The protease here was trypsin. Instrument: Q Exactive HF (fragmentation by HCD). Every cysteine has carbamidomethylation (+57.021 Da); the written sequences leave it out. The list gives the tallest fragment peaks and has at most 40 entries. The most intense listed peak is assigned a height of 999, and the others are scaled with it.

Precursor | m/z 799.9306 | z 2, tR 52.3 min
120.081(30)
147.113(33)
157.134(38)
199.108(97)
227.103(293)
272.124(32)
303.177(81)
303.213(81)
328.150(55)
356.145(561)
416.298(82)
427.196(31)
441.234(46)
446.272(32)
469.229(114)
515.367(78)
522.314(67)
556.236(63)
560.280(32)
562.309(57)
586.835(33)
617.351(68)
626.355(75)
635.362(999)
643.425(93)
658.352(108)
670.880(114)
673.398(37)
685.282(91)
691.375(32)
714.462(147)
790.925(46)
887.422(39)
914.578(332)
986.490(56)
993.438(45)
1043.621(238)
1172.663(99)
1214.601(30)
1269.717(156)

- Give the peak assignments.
  - y(1), 147.113
- y(2), 303.213
- y(3), 416.298
- y(4), 515.367
- y(5), 643.425
- y(6), 714.462
- y(8), 914.578
- y(9), 1043.621
- y(9)^2, 522.314
- y(10), 1172.663
- y(10)^2, 586.835
- y(11), 1269.717
- y(11)^2, 635.362
- y(12)^2, 670.880
- b(4), 427.196
- b(5), 556.236
- b(6), 685.282
- y(11)-18^2, 626.355
- prec-18^2, 790.925
- internal PE-28, 199.108
- internal PE, 227.103
- internal PEE, 356.145
- internal PEEI, 469.229
- imm F, 120.081

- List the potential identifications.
    [Gln->pyro-Glu]-QFAPEEISAQVLRK | 99%

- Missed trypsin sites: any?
  1, located after R13.

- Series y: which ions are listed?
  y1, y2, y3, y4, y5, y6, y8, y9, y10, y11 and y12.